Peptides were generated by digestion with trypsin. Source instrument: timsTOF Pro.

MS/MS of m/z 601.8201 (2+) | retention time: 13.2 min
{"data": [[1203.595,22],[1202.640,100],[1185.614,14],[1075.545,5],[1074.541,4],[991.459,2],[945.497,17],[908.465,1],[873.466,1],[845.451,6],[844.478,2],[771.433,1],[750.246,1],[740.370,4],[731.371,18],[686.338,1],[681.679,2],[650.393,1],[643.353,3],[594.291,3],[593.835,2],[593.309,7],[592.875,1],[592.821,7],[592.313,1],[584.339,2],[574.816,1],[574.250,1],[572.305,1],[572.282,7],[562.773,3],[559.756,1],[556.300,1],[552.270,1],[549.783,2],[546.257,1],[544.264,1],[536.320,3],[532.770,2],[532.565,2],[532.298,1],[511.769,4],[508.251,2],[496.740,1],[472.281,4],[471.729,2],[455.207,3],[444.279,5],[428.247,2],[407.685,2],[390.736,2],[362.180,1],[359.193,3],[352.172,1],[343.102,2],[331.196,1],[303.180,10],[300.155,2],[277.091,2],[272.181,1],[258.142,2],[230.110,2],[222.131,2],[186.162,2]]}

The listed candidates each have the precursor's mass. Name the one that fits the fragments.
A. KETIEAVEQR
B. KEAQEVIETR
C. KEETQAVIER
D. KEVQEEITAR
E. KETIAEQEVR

Answer: A

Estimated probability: 99%
Assigned peaks:
ion	m/z
b2	258.142
internal EAV	300.155
y2	303.180
a3	331.196
b3	359.193
b4	472.281
precursor-18(2+)	592.821
precursor-17(2+)	593.309
y6	731.371
b7	771.433
y8	945.497
y9	1074.541
y9 iso1	1075.545
precursor	1202.640